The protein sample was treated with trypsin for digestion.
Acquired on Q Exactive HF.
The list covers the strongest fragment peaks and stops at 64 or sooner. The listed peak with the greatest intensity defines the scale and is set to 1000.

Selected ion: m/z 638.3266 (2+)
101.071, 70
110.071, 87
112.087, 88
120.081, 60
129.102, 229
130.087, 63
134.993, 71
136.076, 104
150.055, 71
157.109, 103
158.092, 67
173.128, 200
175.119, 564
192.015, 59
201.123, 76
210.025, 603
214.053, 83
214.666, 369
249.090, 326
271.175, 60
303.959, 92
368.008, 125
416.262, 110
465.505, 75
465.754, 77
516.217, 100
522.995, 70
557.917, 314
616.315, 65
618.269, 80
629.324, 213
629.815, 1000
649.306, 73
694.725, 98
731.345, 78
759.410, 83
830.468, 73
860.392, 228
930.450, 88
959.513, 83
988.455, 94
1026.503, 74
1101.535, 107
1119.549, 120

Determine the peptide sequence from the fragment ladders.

The precursor is at m/z 638.3266, its charge is 2+, and its neutral mass is 1274.639 Da.

y ions, from the C-terminus, starting at water plus a proton (19.018):
y1 175.119: +156.101 = R
y3 416.262: +241.143 = a gap that may be L/I + Q (this step gives no order)
y? 830.468: +414.206 = an unread stretch
y? 959.513: +129.045 = E
y? 1119.549: +160.036 = C(+57.02)
The last y ion falls 156.10 short of MH+, which corresponds to R

The b ladder begins at 1.007 (a proton) and is read from the N-terminus:
b? 618.269: +617.262 = an unread stretch
b? 731.345: +113.076 = L/I
b? 860.392: +129.047 = E
b? 988.455: +128.063 = Q
b? 1101.535: +113.080 = L/I
Step from the final b ion to the whole peptide (MH+ - H2O): 156.10 = R

Between the cleavages of b 618.269 and y 830.468, by the precursor mass: 172.08 = a gap that may be A + T (this step gives no order)

Reading, N- to C-terminus: RC(cam)E[172.08 Da]LEQLR (unresolved stretches are given as masses). I and L are not distinguished.

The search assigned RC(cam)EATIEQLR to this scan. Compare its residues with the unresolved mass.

172.08 = AT (calculated 172.085)
Peptide mass: 1274.640 Da (calculated).

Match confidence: very high, 99%
Fragment annotation: y1 at 175.119 | y3 at 416.262 | y7 at 830.468 | y8 at 959.513 | y9 at 1119.549 | b5 at 618.269 | b6 at 731.345 | b7 at 860.392 | b8 at 988.455 | b9 at 1101.535 | y1-H2O at 157.109 | y1-NH3 at 158.092 | y2-NH3 at 271.175 | prec-H2O++ at 629.324 | prec-NH3++ at 629.815 | imm Q at 101.071 | imm R-NH3 at 112.087